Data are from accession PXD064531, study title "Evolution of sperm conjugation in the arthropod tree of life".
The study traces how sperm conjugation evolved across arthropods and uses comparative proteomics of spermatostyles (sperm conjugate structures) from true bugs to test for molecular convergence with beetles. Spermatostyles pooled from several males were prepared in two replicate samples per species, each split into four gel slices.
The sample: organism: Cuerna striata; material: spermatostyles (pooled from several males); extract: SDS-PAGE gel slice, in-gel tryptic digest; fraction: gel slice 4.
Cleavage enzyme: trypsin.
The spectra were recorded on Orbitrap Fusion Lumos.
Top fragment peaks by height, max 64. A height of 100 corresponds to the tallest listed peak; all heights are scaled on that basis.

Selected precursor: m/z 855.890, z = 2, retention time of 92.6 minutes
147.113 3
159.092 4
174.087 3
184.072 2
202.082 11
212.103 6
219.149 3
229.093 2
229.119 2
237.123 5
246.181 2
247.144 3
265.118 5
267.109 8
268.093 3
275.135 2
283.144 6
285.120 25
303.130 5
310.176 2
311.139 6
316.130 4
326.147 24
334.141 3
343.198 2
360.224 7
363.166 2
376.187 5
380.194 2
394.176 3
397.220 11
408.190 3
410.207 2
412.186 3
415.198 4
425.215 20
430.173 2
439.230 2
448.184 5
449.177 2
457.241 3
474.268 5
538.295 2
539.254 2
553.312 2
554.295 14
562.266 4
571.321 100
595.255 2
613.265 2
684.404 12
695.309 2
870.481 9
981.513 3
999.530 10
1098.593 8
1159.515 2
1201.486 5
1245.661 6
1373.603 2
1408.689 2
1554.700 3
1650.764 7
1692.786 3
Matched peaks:
y1+ +K: 147.113
y2+ +Y: 310.176
y9+: 1159.515
b10+: 1201.486
y11-H2O++: 695.309
Best hit: TTTFTYMAFDTVYK, carrying a sodium ion in place of a proton (+21.982 Da) at an undetermined site
Reliability: very low
Neutral mass: 1709.765 Da